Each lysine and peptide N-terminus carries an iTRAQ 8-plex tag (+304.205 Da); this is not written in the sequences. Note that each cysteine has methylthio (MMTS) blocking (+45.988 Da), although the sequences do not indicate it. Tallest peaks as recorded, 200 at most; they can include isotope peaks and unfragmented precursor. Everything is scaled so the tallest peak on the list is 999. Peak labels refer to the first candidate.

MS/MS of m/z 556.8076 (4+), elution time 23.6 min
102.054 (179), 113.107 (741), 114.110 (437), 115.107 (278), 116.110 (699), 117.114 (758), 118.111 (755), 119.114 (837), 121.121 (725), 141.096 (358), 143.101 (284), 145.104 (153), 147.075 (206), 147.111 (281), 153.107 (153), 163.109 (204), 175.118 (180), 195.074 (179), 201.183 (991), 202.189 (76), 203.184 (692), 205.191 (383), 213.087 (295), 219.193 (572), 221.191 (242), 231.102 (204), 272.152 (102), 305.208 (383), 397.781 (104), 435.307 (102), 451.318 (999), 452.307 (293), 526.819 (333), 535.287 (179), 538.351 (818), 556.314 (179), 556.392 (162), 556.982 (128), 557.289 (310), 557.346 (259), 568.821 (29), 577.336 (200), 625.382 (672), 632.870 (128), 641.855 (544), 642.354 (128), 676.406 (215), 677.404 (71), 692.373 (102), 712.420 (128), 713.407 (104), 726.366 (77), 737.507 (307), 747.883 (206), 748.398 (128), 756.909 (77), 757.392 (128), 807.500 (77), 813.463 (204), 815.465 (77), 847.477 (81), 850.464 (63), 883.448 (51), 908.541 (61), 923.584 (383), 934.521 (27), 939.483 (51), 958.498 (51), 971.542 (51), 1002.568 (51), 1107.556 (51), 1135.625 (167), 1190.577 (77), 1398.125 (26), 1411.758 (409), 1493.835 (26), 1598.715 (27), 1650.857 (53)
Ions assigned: imm E 102.054, tag reporter 113.107, tag reporter 114.110, tag reporter 115.107, tag reporter 116.110, tag reporter 117.114, tag reporter 118.111, tag reporter 119.114, tag reporter 121.121, y1 451.318, b4^2 526.819, y2 538.351, b5-NH3^2 568.821, b5^2 577.336, y3 625.382, b6^2 641.855, b6^2 iso1 642.354, y4 712.420, b1 737.507, b8-NH3^2 748.398, b8^2 756.909, y5 813.463, b3 923.584, b7 1411.758
Call: KGEETEETSSSK (0.99)
Modified residues: only the fixed ones
Chemical formula: C72[13C]21H158N23[15N]3O35
Theoretical neutral mass: 2223.1998 Da
Precursor mass error: +0.6 ppm
Bonds covered: 10 of 11
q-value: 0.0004
Taxon: Homo sapiens
Order taken from the database: G2-E3

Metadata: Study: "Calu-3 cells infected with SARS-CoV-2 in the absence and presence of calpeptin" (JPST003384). The biological material was derived from Homo sapiens. The sample: strain: Calu-3; material: cells. The proteins underwent trypsin digestion. The mass spectrometer used for acquisition was TripleTOF 5600.